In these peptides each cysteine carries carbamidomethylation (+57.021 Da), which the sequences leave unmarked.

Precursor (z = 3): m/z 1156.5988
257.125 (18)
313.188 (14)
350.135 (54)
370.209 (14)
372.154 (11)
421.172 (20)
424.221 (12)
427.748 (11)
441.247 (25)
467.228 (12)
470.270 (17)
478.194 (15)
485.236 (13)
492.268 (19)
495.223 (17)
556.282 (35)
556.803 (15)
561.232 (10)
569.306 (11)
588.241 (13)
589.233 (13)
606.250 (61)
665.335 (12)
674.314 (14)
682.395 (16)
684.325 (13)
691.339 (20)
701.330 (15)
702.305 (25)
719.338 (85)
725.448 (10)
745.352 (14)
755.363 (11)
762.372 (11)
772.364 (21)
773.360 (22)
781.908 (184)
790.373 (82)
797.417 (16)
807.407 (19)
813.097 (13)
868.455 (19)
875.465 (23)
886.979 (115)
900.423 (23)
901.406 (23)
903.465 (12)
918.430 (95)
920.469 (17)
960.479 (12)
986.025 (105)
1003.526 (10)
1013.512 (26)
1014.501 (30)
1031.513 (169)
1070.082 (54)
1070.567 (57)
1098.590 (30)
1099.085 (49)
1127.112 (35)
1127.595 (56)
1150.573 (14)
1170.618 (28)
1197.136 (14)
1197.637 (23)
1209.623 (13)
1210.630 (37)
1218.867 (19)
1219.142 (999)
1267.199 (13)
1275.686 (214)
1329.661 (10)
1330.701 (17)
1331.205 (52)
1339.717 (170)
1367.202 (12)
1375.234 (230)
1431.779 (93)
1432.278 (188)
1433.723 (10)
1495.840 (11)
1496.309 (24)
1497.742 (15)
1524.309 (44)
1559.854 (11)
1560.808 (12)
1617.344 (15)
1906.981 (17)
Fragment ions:
ion	m/z
y4	470.270
y6 +VR	725.448
y7²⁺ +E	427.748
y8²⁺ +E	492.268
y11²⁺ +PK(bio)Q	781.908
y13²⁺ +PL	886.979
y15²⁺ +PT	986.025
y17²⁺ +PA	1070.082
y18²⁺ +G	1098.590
y19²⁺ +G	1127.112
y20²⁺ +S	1170.618
y21²⁺ +P	1219.142
y22²⁺ +L	1275.686
y23²⁺ +Q	1339.717
y24²⁺ +A	1375.234
y25²⁺ +L	1431.779
y27²⁺ +GQ	1524.309
y28²⁺ +A	1559.854
y29²⁺ +D	1617.344
b3 +AYD	350.135
b4 +A	421.172
b5 +G	478.194
b6 +Q	606.250
b7 +L	719.338
b8 +A	790.373
b9 +Q	918.430
b10 +L	1031.513
b14	1329.661
b16 +PA	1497.742
y21-NH3²⁺	1210.630
y23-H2O²⁺	1330.701
y23-NH3²⁺	1331.205
b6-H2O	588.241
b6-NH3	589.233
b7-H2O	701.330
b7-NH3	702.305
b8-H2O	772.364
b8-NH3	773.360
b9-H2O	900.423
b9-NH3	901.406
b10-H2O	1013.512
b10-NH3	1014.501
a7	691.339
a10	1003.526
prec-H2O³⁺	1150.573
int. AGQ	257.125
int. QLA	313.188
int. AGQL	370.209
int. DAGQ	372.154
int. QLAQ	441.247
int. PSGGPA	467.228
y18²⁺ isotope	1099.085
y25²⁺ isotope	1432.278
Top candidate: AYDAGQLAQLPSGGPAPTPLPK(bio)QEEVRPTPR - 50%; or other - 50%
Measured neutral mass: 3466.775 Da

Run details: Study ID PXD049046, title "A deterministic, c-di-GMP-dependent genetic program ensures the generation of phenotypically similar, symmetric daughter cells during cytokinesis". This one is from Myxococcus xanthus. Digestion was done with trypsin. Data were collected with HCD fragmentation on Orbitrap Exploris 480.